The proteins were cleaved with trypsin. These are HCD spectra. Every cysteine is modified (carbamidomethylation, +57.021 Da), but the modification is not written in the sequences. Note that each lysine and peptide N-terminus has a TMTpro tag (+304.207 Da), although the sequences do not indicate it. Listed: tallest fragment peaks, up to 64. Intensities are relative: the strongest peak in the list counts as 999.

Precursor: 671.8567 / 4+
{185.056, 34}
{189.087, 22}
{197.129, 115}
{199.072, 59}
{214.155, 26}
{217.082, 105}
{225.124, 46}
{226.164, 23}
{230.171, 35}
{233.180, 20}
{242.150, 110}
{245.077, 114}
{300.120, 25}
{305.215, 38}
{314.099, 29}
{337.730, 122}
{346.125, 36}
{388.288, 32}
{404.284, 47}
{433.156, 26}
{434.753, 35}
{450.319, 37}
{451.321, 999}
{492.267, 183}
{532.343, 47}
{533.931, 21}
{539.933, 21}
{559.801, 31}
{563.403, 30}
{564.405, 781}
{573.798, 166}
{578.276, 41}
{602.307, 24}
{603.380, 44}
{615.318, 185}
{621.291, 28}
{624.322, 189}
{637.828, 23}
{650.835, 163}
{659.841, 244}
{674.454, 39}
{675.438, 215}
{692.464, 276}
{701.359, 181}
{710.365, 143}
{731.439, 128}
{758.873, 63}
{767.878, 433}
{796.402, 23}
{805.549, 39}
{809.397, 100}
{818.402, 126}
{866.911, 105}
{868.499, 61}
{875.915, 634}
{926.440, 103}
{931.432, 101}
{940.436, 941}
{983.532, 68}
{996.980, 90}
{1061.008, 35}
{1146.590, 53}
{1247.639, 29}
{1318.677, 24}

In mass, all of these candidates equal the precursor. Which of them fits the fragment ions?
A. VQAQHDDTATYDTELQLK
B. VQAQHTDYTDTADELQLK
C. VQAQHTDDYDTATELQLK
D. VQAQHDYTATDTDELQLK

D

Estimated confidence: secure, 99%
Explained peaks: 189.087 = internal-TD-CO, 199.072 = internal-TD-H2O, 214.155 = internal-LQ-CO, 217.082 = internal-TD, 226.164 = y1^2, 242.150 = internal-LQ, 245.077 = internal-DE, 305.215 = intact tag, 346.125 = internal-TDE, 404.284 = b1, 433.156 = internal-TDTD, 434.753 = b5^2, 451.321 = y1, 492.267 = b6^2, 532.343 = b2, 564.405 = y2, 573.798 = b7^2, 603.380 = b3, 615.318 = b8-H2O^2, 624.322 = b8^2, 650.835 = b9-H2O^2, 659.841 = b9^2, 674.454 = y3-H2O, 675.438 = y3-NH3, 692.464 = y3, 701.359 = b10-H2O^2, 710.365 = b10^2, 731.439 = b4, 758.873 = b11-H2O^2, 767.878 = b11^2, 805.549 = y4, 809.397 = b12-H2O^2, 818.402 = b12^2, 866.911 = b13-H2O^2, 868.499 = b5, 875.915 = b13^2, 931.432 = b14-H2O^2, 940.436 = b14^2, 983.532 = b6, 996.980 = b15^2, 1061.008 = b16^2, 1146.590 = b7, 1247.639 = b8, 1318.677 = b9